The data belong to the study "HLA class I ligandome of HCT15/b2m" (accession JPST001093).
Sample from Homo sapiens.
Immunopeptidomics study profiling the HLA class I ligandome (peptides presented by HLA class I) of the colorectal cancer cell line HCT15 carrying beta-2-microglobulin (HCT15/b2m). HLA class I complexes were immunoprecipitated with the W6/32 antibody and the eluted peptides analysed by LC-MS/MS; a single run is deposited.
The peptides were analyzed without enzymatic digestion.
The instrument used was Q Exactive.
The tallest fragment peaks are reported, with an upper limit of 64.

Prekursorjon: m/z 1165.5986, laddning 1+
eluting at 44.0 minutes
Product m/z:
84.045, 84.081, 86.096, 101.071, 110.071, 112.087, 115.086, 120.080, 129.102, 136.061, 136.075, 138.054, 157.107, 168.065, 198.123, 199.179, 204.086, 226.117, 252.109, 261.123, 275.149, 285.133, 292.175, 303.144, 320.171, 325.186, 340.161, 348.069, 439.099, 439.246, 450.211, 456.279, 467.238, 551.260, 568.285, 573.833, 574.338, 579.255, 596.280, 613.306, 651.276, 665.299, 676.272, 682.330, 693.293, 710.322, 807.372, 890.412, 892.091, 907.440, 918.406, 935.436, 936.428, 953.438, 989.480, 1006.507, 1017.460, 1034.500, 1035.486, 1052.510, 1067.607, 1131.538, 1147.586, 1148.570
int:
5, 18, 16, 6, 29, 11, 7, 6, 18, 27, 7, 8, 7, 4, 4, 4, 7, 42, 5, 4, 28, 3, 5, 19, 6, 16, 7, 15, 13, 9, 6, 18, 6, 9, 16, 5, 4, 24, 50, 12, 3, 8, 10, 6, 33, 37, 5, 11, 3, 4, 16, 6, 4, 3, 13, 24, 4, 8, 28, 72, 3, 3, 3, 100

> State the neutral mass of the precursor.
Subtract 1.00728 from the m/z and multiply the result by 1: 1164.591 Da.

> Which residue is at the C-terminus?
Leucine or isoleucine, i.e. L/I.

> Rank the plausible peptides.
RYFENPQVI (prob. 99%)

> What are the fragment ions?
1148.570: precursor-NH3+; 596.280: b4+; 710.322: b5+; 693.293: b5-NH3+; 579.255: b4-NH3+; 1006.507: a8+; 456.279: y4+; 86.096: L/I immonium; 918.406: b7-NH3+; 325.186: internal-PQV; 568.285: a4+; 112.087: R-NH3 immonium; 439.246: a3+; 1034.500: b8+; 136.075: Y immonium; 340.161: internal-NPQ; 101.071: Q immonium; 682.330: a5+; 467.238: b3+; 320.171: b2+; 935.436: b7+; 120.080: F immonium; 84.045: E-H2O immonium; 807.372: b6+; 292.175: a2+; 907.440: a7+; 1147.586: precursor-H2O+

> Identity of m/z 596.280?
m/z 596.280: b4+, the first 4 residues (RYFE), charge 1+.

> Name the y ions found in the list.
y4.

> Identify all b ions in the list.
b2, b3, b4, b5, b6, b7 and b8.